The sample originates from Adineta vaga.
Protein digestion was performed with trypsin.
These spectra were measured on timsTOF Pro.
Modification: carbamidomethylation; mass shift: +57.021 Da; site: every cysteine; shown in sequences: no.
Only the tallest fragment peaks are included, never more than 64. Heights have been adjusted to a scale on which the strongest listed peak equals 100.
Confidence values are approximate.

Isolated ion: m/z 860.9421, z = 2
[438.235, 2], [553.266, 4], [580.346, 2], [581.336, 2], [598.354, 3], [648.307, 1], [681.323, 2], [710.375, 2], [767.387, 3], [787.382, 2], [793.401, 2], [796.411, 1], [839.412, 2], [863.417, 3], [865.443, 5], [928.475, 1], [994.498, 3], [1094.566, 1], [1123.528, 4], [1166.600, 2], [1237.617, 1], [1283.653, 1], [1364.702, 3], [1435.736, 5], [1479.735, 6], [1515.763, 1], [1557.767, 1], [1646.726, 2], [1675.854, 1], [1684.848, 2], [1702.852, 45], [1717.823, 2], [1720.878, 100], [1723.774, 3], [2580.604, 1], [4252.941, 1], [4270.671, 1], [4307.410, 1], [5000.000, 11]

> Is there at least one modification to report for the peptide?
None.

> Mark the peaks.
y3 +YQK: 438.24
y4 +D: 553.27
y5 +Q: 681.32
y7 +AL: 865.44
y8 +E: 994.50
y9 +E: 1123.53
y11 +KL: 1364.70
y12 +D: 1479.74
b5: 598.35
b11: 1283.65
b5-18: 580.35
b5-17: 581.34
b6-17: 710.38
b7-17: 839.41
b13-17: 1557.77
p: 1720.88

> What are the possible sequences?
QIDKLEEALQDYQK
Confidence in the match: 0.99

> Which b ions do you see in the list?
b5 and b11.

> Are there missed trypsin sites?
1 (after K4).